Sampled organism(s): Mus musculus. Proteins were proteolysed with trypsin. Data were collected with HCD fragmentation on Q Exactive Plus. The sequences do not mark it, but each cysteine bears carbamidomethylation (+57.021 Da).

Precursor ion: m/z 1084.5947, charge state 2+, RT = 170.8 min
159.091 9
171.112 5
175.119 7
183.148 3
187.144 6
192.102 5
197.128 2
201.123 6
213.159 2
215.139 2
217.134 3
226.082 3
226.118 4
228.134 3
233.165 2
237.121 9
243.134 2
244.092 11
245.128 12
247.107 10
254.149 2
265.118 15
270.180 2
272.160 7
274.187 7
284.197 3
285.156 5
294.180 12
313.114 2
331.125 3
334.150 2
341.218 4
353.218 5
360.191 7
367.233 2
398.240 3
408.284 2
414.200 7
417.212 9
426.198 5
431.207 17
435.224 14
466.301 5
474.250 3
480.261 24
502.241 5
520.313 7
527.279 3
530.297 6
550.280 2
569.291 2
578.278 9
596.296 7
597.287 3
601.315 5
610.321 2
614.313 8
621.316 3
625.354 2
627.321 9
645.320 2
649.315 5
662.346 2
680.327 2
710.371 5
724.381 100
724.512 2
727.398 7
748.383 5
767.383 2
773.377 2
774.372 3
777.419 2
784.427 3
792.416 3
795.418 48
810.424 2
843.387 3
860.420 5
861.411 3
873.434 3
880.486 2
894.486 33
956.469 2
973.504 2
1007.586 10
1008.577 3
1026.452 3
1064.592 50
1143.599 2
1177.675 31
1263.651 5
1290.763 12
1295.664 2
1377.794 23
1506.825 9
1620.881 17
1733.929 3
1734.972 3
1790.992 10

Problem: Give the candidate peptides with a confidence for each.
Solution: YTIGLNESLLGIVAPFWFK [almost certain, 99%]

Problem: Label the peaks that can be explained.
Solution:
- 294.180: y2
- 480.261: y3
- 627.321: y4
- 724.381: y5
- 795.418: y6
- 894.486: y7
- 1064.592: y9
- 1177.675: y10
- 1290.763: y11
- 1377.794: y12
- 1506.825: y13
- 1620.881: y14
- 1790.992: y16
- 265.118: b2
- 435.224: b4
- 662.346: b6
- 247.107: b2-H2O
- 360.191: b3-H2O
- 417.212: b4-H2O
- 530.297: b5-H2O
- 645.320: b6-NH3
- 773.377: b7-H2O
- 774.372: b7-NH3
- 860.420: b8-H2O
- 861.411: b8-NH3
- 973.504: b9-H2O
- 1143.599: b11-H2O
- 237.121: a2
- 171.112: IG internal
- 187.144: TI-CO internal
- 197.128: TI-H2O internal
- 201.123: SL internal
- 213.159: IV internal
- 215.139: TI internal
- 217.134: PF-CO internal
- 226.082: NE-H2O internal
- 228.134: LN internal
- 244.092: NE internal
- 245.128: PF internal
- 254.149: TIG-H2O internal
- 270.180: GIV internal
- 272.160: TIG internal
- 284.197: IGL internal
- 285.156: GLN internal
- 313.114: NES-H2O internal
- 331.125: NES internal
- 341.218: GIVA internal
- 398.240: IGLN internal
- 414.200: GLNE internal
- 431.207: PFW internal
- 502.241: APFW internal
- 578.278: PFWF internal
- 159.091: imm(W)

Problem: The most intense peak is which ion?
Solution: It is y5 at m/z 724.381: the last 5 residues (PFWFK), charge 1+.

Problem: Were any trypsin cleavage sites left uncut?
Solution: Zero missed sites.

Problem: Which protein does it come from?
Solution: Enoyl-CoA delta isomerase 1, mitochondrial (Eci1, P42125), residues 159 to 177.